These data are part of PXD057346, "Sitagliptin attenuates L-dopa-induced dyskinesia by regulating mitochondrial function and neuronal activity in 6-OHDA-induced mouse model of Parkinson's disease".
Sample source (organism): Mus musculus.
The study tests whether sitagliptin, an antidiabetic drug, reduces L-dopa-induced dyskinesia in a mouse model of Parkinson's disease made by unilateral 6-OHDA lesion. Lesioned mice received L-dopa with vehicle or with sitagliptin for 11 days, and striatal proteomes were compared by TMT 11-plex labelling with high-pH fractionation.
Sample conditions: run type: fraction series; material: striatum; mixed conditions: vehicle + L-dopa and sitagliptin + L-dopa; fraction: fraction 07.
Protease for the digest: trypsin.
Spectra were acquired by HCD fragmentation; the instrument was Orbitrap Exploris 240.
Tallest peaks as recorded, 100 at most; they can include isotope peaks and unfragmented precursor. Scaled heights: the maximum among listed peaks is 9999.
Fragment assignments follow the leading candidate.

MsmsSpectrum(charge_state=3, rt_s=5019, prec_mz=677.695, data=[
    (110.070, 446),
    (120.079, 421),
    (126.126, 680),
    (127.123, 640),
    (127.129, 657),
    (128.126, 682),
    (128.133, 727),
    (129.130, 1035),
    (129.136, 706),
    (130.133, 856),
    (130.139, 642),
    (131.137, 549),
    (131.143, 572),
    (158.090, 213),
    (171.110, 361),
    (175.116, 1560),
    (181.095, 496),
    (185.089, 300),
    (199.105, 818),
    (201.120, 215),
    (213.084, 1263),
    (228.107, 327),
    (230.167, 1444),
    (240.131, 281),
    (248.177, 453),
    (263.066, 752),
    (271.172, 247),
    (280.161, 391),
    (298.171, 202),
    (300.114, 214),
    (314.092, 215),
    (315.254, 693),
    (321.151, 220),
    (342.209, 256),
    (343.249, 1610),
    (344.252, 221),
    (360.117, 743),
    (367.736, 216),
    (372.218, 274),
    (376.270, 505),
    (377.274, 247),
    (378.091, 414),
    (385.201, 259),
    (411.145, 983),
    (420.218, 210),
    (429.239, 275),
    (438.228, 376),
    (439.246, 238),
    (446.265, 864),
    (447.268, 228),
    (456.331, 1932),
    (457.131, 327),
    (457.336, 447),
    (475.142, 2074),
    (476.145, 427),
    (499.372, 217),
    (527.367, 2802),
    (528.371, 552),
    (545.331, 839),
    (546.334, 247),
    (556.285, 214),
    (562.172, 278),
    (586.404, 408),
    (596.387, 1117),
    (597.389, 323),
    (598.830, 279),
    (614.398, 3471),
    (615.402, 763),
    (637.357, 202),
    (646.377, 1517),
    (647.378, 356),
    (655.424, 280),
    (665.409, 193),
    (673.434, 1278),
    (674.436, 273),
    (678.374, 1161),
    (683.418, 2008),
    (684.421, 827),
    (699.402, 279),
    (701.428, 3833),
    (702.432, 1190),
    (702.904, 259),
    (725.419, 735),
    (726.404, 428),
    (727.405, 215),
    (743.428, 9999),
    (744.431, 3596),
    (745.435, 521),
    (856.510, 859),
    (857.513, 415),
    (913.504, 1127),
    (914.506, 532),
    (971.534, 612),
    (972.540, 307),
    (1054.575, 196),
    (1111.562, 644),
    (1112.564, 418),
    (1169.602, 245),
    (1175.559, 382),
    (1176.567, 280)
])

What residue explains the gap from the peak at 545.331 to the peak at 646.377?
The difference is 101.046, which corresponds to threonine (T), residue mass 101.048.

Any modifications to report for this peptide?
Yes. Present: a TMT 6/10/11-plex tag on the N-terminus and oxidation on M8.

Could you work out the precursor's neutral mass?
2030.063 Da, found by subtracting 1.00728 from the m/z and multiplying the difference by 3.

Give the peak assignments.
175.116 is y1 | 446.265 is y4 | 545.331 is y5 | 646.377 is y6 | 743.428 is y7 | 372.218 is y7(2+) | 856.510 is y8 | 971.534 is y9 | 343.249 is b1 | 456.331 is b2 | 527.367 is b3 | 614.398 is b4 | 701.428 is b5 | 913.504 is b7 | 1175.559 is b9 | 158.090 is y1-17 | 271.172 is y2-17 | 342.209 is y3-17 | 429.239 is y4-17 | 725.419 is y7-18 | 726.404 is y7-17 | 1054.575 is y10-64 | 1169.602 is y11-64 | 596.387 is b4-18 | 683.418 is b5-18 | 1111.562 is b9-64 | 315.254 is a1 | 499.372 is a3 | 586.404 is a4 | 673.434 is a5 | 171.110 is internal-PT-28 | 181.095 is internal-PT-18 | 185.089 is internal-SP | 199.105 is internal-PT | 201.120 is internal-TV | 213.084 is internal-PD | 263.066 is internal-DM[Oxidation] | 280.161 is internal-PTV-18 | 298.171 is internal-PTV | 300.114 is internal-SPD | 360.117 is internal-PDM[Oxidation] | 378.091 is internal-DM[Oxidation]D | 385.201 is internal-PTVS | 475.142 is internal-PDM[Oxidation]D | 230.167 is intact tag | 126.126 is tag reporter | 127.123 is tag reporter | 127.129 is tag reporter | 128.126 is tag reporter | 128.133 is tag reporter | 129.130 is tag reporter | 129.136 is tag reporter | 130.133 is tag reporter | 130.139 is tag reporter | 131.137 is tag reporter | 131.143 is tag reporter | 344.252 is b1 isotope | 447.268 is y4 isotope | 457.336 is b2 isotope | 476.145 is internal-PDM[Oxidation]D isotope | 528.371 is b3 isotope | 546.334 is y5 isotope | 597.389 is b4-18 isotope | 615.402 is b4 isotope | 647.378 is y6 isotope | 674.436 is a5 isotope | 684.421 is b5-18 isotope | 702.432 is b5 isotope | 727.405 is y7-17 isotope | 744.431 is y7 isotope | 745.435 is y7 2nd isotope | 857.513 is y8 isotope | 914.506 is b7 isotope | 972.540 is y9 isotope | 1112.564 is b9-64 isotope | 1176.567 is b9 isotope

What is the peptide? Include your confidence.
#1 [TMT6plex]-IIASSPDM[Oxidation]DLPTVSALR - 99%

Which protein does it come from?
Pyrroline-5-carboxylate reductase 2 (Pycr2, Q922Q4), residues 30 to 46.

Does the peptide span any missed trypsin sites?
Count: 0.

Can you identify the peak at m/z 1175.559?
m/z: 1175.559 | Ion: b9 | Description: the first 9 residues (IIASSPDMD), charge 1+